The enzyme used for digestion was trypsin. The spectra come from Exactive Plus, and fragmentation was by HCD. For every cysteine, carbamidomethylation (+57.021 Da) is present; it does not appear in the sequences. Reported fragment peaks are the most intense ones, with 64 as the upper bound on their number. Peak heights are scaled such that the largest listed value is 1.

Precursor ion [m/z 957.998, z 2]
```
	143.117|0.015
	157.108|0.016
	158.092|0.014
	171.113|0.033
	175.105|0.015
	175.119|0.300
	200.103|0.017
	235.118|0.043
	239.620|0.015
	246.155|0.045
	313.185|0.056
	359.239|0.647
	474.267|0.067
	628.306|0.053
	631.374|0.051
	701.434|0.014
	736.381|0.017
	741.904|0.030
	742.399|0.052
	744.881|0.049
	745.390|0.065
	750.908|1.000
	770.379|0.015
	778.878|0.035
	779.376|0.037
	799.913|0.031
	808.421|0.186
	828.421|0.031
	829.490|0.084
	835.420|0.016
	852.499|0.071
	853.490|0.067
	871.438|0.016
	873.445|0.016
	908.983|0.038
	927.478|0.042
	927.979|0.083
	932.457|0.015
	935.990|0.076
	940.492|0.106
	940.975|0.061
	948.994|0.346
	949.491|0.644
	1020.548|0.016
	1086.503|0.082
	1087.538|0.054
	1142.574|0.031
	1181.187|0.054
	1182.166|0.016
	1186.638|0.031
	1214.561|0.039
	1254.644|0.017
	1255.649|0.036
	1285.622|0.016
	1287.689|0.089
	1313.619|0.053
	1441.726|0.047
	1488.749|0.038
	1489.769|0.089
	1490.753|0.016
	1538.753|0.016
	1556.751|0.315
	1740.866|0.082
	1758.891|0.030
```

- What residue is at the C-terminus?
  Arginine, R.

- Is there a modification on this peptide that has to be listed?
  None.

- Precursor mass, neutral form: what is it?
  M = (m/z − 1.00728) × 2 = 1913.981 Da.

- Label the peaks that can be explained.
  750.91  y13++
359.24  y3
949.49  p-NH3++
948.99  p-H2O++
1556.75  b14
175.12  y1
808.42  y14++
1287.69  y11
829.49  y7
1740.87  b16
1086.50  b10
474.27  y4
628.31  b6
1313.62  b12
742.40  y13-NH3++
1441.73  b13
246.16  y2
1214.56  b11
779.38  b14++ 13C
778.88  b14++
171.11  b2
828.42  b8
1186.64  y10
799.91  y14-NH3++
741.90  y13-H2O++
157.11  y1-H2O
835.42  b15++
1538.75  b14-H2O
143.12  a2
158.09  y1-NH3
701.43  y6

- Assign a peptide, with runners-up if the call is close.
  VAEDGRTVEEQVKDLAR, 99%

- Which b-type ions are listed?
  b2, b6, b8, b10, b11, b12, b13, b14, b15 and b16.

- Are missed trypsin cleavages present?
  Missed cleavages: 2; C-terminal to R6 and K13.